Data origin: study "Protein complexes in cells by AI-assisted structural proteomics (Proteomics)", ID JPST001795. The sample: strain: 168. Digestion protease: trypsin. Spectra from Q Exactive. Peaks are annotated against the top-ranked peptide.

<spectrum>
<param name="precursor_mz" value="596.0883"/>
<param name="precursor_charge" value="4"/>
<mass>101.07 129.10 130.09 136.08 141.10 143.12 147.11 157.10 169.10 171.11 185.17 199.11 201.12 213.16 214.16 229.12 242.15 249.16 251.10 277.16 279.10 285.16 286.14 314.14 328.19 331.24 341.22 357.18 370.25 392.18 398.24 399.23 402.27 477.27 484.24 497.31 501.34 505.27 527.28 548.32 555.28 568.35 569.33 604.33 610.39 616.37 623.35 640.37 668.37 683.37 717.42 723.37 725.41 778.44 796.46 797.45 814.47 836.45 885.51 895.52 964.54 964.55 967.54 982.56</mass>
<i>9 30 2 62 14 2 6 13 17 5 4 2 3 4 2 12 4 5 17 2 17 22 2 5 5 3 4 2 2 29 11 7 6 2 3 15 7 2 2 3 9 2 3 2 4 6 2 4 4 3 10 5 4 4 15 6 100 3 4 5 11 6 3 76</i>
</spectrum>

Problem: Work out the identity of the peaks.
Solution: 814.47 is y8 | 982.56 is y10 | 136.08 is imm(Y) | 129.10 is a2 | 392.18 is LDY internal | 285.16 is b3 | 169.10 is PA internal | 279.10 is DY internal | 251.10 is DY-CO internal | 497.31 is b5 | 796.46 is b8 | 141.10 is PA-CO internal | 157.10 is b2 | 229.12 is LD internal | 398.24 is b4 | 964.54 is y10-H2O | 717.42 is y7 | 101.07 is imm(Q) | 555.28 is PTDVAA internal | 399.23 is y8-NH3²⁺ | 501.34 is y5 | 402.27 is y4 | 147.11 is y1 | 616.37 is y6 | 797.45 is y8-NH3 | 249.16 is YL-CO internal | 314.14 is PTD internal | 895.52 is b9 | 171.11 is AV internal | 328.19 is VLD internal | 725.41 is b7 | 778.44 is b8-H2O | 213.16 is LV internal | 885.51 is y9 | 185.17 is LV-CO internal | 610.39 is b6 | 341.22 is VQL internal | 242.15 is QL internal | 548.32 is y11²⁺ | 201.12 is LD-CO internal | 331.24 is y3 | 484.24 is PTDVA internal | 505.27 is LDYL internal | 199.11 is PT internal | 130.09 is y1-NH3 | 357.18 is DVAA internal | 214.16 is QL-CO internal | 277.16 is YL internal | 370.25 is a4 | 143.12 is AV-CO internal | 286.14 is DAV internal

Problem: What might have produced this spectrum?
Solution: GVQLVLDAVLDYLPAPTDVAAIK
Est. probability: 99%

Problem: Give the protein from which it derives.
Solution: Elongation factor G (fusA, P80868), residues 266 to 288.

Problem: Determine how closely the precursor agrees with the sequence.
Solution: From the calculated m/z, 596.0886, an error of -0.5 ppm follows.

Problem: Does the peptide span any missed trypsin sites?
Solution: Missed cleavages: none.

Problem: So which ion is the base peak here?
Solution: mz=814.47; ion=y8; description=the last 8 residues (PTDVAAIK), charge 1+